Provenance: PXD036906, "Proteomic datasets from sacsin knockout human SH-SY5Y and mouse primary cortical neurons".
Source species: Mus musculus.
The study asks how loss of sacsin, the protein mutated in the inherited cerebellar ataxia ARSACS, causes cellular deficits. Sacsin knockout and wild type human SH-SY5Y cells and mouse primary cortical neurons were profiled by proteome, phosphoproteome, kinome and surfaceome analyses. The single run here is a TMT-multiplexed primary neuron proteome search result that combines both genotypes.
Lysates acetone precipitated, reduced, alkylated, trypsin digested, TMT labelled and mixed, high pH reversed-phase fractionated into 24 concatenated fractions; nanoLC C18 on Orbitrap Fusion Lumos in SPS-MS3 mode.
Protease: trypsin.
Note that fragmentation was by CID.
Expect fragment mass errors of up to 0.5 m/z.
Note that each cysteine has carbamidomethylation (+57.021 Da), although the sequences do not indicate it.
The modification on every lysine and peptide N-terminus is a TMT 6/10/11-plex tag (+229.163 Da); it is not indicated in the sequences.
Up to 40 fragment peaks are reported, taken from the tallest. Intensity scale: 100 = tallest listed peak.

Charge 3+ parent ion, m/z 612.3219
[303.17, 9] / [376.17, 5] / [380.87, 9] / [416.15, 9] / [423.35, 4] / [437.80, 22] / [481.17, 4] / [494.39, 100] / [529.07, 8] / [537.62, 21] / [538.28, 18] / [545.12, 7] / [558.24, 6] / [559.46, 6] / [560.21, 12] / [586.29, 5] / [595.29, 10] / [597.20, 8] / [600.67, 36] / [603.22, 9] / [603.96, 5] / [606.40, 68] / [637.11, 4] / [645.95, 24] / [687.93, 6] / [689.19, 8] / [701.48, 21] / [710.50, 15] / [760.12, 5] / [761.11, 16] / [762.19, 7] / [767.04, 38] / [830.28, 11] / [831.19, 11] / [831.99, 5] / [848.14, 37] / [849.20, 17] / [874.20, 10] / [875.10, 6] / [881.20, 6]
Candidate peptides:
1. SGAIMANLSDTEIQR, probability 0.99
PTMs: only the fixed ones
Error: -1.0 ppm
Share of listed intensity explained: 74%
From protein: Liprin-alpha-3 (Ppfia3, P60469)
Protein positions: 867-881
Taxon: Mus musculus
Observed mass: 1833.944 Da
Order not shown by the fragments: S1-I4, Q14-R15
Assignments:
| m/z | ion |
|---|---|
| 494.39 | b8++ |
| 606.40 | prec-H2O+++ |
| 767.04 | b13++ |
| 848.14 | y7 |
| 645.95 | b11++ or y5 |
| 437.80 | b7++ |
| 537.62 | b9++ |
| 538.28 | y9++ |
| 849.20 | y7 iso1 |
| 761.11 | y6 |
| 710.50 | b12++ |
| 831.19 | y7-NH3 or b14++ |
| 874.20 | b7 |
| 595.29 | b10++ |
| 380.87 | y6++ or b6++ |
| 416.15 | y3 or y7-NH3++ |
| 689.19 | b5 |
| 762.19 | y6 iso1 |
| 545.12 | y4 |
| 875.10 | b7 iso1 |
| 558.24 | b4 |
| 481.17 | y8++ |